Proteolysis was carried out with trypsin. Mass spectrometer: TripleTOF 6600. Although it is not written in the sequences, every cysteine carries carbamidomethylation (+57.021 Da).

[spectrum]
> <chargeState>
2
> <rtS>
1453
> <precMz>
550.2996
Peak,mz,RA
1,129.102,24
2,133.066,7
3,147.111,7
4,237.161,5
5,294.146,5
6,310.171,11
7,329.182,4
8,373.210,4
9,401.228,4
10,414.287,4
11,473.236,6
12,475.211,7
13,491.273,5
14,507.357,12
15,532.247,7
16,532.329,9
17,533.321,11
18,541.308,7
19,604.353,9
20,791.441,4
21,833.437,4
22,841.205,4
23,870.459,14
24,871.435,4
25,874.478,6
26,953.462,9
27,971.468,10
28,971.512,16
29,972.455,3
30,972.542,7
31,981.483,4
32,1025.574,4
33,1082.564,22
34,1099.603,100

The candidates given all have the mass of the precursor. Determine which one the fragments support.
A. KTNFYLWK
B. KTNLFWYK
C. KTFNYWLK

Answer: B

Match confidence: almost certain, 98%
Marked peaks: y1 at 147.111, y2 at 310.171, y6 at 870.459, y7 at 971.512, b5 at 604.353, y1-H2O at 129.102, precursor-H2O++ at 541.308, precursor at 1099.603